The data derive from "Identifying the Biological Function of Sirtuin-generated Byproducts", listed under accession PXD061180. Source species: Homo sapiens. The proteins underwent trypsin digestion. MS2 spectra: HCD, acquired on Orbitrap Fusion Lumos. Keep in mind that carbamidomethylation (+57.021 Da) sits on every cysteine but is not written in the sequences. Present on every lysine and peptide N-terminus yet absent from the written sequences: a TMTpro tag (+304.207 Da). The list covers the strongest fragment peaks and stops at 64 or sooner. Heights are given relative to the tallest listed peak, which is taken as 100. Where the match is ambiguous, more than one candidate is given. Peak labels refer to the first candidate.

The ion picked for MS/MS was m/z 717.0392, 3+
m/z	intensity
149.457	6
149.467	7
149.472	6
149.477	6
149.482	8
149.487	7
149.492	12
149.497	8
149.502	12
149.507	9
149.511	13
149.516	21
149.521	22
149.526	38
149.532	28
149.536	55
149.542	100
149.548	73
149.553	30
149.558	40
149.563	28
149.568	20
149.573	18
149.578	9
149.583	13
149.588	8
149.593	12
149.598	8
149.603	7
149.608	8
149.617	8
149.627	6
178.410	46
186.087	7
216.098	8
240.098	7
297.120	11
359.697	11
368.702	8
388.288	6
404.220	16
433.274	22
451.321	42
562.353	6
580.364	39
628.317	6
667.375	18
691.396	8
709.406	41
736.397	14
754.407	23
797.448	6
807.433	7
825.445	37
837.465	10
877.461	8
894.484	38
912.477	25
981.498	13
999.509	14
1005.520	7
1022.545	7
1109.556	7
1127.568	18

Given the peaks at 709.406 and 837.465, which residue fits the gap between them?
Here the gap is 128.059, a match for glutamine (Q) with its residue mass of 128.059.

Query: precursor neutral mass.
2148.096 Da; that is (m/z − 1.00728) times 3.

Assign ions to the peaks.
433.274 b1, 451.321 y1, 562.353 y2-H2O, 580.364 y2, 667.375 b3, 691.396 y3-H2O, 709.406 y3, 736.397 b4-H2O, 754.407 b4, 797.448 a5, 807.433 b5-H2O, 825.445 b5, 837.465 y4, 877.461 y5-NH3, 894.484 y5, 912.477 b6, 981.498 b7-H2O, 999.509 b7, 1005.520 y6-NH3, 1022.545 y6, 1109.556 b8-H2O, 1127.568 b8

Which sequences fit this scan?
QFSSASSQQGQEEK
Chance of being right: 0.99